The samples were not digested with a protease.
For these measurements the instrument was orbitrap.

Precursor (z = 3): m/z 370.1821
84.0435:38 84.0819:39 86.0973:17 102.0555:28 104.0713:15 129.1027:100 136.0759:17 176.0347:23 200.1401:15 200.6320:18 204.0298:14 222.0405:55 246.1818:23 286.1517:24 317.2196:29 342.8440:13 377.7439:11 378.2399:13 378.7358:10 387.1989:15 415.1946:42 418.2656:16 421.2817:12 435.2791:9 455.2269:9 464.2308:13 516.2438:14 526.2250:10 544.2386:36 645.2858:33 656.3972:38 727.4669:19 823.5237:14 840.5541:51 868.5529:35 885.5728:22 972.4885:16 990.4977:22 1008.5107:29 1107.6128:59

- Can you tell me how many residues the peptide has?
  9 residues.

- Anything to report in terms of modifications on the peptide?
  Yes. What should be reported: oxidation on M5.

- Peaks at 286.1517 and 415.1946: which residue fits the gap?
  The residue matching the gap of 129.0429 is glutamate (E), residue mass 129.0426.

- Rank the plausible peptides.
  REEEM(+15.99)TAKV
Conf.: 99%

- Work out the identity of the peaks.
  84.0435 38 imm E-H2O
84.0819 39 imm K-NH3
86.0973 17 unknown
102.0555 28 imm E
104.0713 15 unknown
129.1027 100 unknown
136.0759 17 unknown
176.0347 23 unknown
200.1401 15 unknown
200.6320 18 y4-H2O++
204.0298 14 unknown
222.0405 55 unknown
246.1818 23 y2
286.1517 24 b2
317.2196 29 y3
342.8440 13 unknown
377.7439 11 unknown
378.2399 13 unknown
378.7358 10 unknown
387.1989 15 a3
415.1946 42 b3
418.2656 16 y4
421.2817 12 unknown
435.2791 9 unknown
455.2269 9 unknown
464.2308 13 unknown
516.2438 14 a4
526.2250 10 b4-H2O
544.2386 36 b4
645.2858 33 unknown
656.3972 38 unknown
727.4669 19 unknown
823.5237 14 unknown
840.5541 51 unknown
868.5529 35 unknown
885.5728 22 unknown
972.4885 16 unknown
990.4977 22 unknown
1008.5107 29 unknown
1107.6128 59 unknown

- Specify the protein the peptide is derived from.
  Golgin subfamily A member 4 (GOLGA4, Q13439), residues 2066 to 2074.